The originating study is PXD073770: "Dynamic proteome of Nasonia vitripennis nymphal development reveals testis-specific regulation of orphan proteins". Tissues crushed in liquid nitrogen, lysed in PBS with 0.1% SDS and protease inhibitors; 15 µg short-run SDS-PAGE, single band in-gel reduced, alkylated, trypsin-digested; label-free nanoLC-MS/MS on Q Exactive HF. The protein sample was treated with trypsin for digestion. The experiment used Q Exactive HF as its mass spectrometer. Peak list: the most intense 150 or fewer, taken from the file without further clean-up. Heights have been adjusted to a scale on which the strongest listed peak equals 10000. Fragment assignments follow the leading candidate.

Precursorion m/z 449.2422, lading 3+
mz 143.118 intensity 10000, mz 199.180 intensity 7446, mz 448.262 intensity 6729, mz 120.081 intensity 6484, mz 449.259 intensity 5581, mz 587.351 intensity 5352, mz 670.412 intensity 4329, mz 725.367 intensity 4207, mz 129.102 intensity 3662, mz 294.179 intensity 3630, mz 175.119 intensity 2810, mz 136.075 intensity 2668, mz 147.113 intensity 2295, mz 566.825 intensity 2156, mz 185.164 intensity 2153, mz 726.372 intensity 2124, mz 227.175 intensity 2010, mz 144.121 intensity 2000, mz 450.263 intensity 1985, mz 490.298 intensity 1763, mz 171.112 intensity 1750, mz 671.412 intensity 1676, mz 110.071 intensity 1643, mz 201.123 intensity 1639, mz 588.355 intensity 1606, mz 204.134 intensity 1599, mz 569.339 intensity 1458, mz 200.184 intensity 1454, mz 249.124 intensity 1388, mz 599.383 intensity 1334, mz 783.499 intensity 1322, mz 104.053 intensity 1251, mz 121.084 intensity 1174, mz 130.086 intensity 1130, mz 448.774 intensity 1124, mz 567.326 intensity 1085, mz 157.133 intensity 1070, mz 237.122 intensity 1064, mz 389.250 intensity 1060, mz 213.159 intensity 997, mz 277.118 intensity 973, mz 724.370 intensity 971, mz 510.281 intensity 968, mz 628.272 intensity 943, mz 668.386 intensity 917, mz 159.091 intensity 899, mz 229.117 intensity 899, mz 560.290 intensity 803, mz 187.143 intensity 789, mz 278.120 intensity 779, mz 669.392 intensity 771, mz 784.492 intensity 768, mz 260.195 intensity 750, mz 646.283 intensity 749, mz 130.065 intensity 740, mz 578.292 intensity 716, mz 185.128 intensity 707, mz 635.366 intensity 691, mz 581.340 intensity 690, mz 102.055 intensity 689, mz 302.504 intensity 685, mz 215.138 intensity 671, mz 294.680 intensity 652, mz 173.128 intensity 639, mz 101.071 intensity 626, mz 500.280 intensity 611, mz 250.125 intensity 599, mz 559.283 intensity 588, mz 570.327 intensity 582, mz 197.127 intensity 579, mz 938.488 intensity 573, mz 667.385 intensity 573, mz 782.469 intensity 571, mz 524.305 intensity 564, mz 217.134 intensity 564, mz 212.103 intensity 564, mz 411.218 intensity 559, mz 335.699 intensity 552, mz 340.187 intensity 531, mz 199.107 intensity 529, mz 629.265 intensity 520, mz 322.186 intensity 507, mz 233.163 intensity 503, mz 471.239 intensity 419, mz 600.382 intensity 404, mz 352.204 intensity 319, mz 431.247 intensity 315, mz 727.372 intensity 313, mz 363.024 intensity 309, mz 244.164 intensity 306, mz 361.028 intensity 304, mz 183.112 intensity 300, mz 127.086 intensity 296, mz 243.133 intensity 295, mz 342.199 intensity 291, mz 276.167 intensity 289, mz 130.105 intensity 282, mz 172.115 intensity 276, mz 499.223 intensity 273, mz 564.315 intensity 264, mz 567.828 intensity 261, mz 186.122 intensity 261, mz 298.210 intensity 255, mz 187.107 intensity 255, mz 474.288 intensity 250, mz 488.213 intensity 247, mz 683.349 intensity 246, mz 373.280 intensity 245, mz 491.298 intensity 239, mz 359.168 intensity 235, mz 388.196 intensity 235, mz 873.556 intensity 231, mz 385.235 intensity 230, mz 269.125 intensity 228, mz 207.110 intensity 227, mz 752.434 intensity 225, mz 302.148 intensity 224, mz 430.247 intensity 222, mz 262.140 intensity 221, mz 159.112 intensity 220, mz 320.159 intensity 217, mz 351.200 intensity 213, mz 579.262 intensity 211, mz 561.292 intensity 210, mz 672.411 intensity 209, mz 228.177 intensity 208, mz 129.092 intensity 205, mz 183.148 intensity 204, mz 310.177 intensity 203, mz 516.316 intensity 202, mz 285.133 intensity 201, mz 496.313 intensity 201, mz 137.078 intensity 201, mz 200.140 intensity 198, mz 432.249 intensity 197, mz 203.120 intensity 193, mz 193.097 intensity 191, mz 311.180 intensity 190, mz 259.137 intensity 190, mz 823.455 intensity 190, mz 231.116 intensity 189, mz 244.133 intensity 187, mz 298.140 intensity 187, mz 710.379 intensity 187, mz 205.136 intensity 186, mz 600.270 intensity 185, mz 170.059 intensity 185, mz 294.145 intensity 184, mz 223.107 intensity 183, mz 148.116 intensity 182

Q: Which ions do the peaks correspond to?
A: 175.119 is y1 | 276.167 is y2 | 389.250 is y3 | 490.298 is y4 | 587.351 is y5 | 294.179 is y5^2+ | 269.125 is b3 | 646.283 is b6 | 259.137 is y2-NH3 | 186.122 is y3-H2O^2+ | 569.339 is y5-H2O | 570.327 is y5-NH3 | 628.272 is b6-H2O | 127.086 is a2 | 488.213 is int(PNFE) | 102.055 is imm E | 120.081 is imm F | 121.084 is imm F M+1 | 294.680 is y5^2+ M+1 | 491.298 is y4 M+1 | 588.355 is y5 M+1

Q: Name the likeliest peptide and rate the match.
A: GPNFETIPTLTR
P(correct): 0.99